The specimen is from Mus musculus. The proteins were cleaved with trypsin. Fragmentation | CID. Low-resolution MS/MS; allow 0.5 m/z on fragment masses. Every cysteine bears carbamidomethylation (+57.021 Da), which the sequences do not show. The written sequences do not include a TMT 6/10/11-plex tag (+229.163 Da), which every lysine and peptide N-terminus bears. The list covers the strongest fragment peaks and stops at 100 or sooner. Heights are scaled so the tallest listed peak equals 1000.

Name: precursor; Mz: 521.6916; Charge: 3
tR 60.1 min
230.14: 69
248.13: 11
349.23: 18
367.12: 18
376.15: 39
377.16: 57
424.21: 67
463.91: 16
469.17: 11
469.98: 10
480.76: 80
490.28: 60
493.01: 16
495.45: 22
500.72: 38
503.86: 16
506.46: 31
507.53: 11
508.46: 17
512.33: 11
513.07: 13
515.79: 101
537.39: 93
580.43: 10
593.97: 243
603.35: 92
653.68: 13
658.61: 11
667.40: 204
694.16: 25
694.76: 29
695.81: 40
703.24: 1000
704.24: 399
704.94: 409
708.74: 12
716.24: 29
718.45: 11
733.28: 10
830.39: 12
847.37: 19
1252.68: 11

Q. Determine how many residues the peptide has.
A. Length: 7 residues.

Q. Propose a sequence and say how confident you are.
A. FLLINKK [0.95]

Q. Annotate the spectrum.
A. {"376.15": "y1", "377.16": "b1", "424.21": "y3(2+)", "480.76": "y4(2+)", "490.28": "b2", "515.79": "parent-H2O(3+)", "537.39": "y5(2+)", "593.97": "y6(2+)", "603.35": "b3"}

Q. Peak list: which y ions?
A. y1, y3, y4, y5 and y6.

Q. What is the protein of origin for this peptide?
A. Solute carrier family 2, facilitated glucose transporter member 3 (Slc2a3, P32037), residues 211 to 217.

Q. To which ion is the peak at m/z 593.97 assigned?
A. Ion y6(2+) is the peak at m/z 593.97: the last 6 residues (LLINKK), charge 2+.